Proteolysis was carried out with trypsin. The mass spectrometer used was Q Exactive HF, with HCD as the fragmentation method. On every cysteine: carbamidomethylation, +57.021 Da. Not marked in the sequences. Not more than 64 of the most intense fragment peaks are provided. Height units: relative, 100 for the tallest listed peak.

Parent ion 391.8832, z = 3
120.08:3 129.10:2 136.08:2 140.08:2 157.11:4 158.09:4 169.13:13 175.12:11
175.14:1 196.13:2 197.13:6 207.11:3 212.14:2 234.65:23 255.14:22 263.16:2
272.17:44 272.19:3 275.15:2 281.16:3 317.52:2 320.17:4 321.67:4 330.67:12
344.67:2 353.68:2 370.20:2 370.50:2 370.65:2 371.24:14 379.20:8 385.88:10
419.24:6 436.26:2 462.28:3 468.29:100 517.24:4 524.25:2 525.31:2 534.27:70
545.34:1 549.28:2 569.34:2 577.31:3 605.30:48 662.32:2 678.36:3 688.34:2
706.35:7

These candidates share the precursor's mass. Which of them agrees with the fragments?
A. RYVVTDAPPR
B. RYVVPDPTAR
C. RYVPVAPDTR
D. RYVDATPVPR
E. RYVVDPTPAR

It's D: RYVDATPVPR. b and y ions that find a matching peak: 4 for A, 3 for B, 3 for C, 12 for D and 3 for E.

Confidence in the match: 0.99
Marked peaks: 136.08: Y immonium | 157.11: y1-H2O | 158.09: y1-NH3 | 169.13: internal PV-CO | 175.12: y1 | 197.13: internal PV | 234.65: y4++ | 255.14: y2-NH3 | 272.17: y2 | 320.17: b2 | 344.67: b6-H2O++ | 353.68: b6++ | 371.24: y3 | 385.88: precursor-H2O+++ | 419.24: b3 | 468.29: y4 | 517.24: b4-NH3 | 534.27: b4 | 569.34: y5 | 577.31: a5 | 605.30: b5 | 678.36: a6 | 688.34: b6-H2O | 706.35: b6